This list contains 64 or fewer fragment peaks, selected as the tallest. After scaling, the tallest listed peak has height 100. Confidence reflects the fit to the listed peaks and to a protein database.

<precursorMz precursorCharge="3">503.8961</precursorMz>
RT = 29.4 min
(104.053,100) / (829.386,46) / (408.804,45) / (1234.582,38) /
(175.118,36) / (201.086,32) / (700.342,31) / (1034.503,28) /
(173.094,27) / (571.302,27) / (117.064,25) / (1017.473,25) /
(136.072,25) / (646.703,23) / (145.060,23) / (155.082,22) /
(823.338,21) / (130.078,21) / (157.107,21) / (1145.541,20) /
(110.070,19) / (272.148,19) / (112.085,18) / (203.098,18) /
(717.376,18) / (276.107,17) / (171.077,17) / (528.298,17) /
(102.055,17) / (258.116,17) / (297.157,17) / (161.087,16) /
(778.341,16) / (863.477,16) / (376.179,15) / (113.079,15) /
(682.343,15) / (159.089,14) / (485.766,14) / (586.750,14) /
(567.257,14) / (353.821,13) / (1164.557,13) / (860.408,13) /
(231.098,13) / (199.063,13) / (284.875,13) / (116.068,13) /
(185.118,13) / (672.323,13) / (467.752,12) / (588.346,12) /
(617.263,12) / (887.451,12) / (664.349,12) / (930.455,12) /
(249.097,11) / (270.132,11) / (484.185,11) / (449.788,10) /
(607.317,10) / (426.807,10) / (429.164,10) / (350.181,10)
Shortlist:
#1 SGMAESTEEAWRR: confident
Modified residues: none; Elemental formula: C61H96N20O23S; Theoretical neutral mass: 1508.6678 Da; Precursor mass error: -0.9 ppm; Backbone bonds with an ion: 6 of 12; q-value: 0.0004; Protein match: Glucose-6-phosphate 1-dehydrogenase (zwf, Q8NQ63); Species: Corynebacterium glutamicum; Neutral mass: 1508.666 Da
Peak annotations: 104.053 is immonium M; 829.386 is y6-NH3+; 1234.582 is y10+; 175.118 is y1+; 700.342 is y5-NH3+; 1034.503 is y8+; 571.302 is y4-NH3+; 117.064 is a2+; 1017.473 is y8-NH3+; 145.060 is b2+; 1145.541 is y9-H2O+; 717.376 is y5+; 276.107 is b3+; 102.055 is immonium E; 588.346 is y4+; 930.455 is y7-NH3+

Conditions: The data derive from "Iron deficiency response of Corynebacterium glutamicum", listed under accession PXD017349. Sample: Corynebacterium glutamicum ATCC 13032. The study examines how the soil bacterium Corynebacterium glutamicum adjusts its proteome to iron limitation during growth in glucose minimal medium. Wild-type cells were grown with regular (36 µM) or low (1 µM) iron in biological triplicates, with technical replicates, and harvested in late exponential phase. They were analysed by shotgun nanoLC-MS/MS and SWATH-MS quantification. Experimental condition: strain: ATCC 13032; genotype: wild type; material: cells; medium: glucose minimal medium; time: late exponential phase; treatment: regular iron; dose: 36 µM iron. Enzymatic digestion was performed using trypsin. Acquisition instrument: TripleTOF 6600.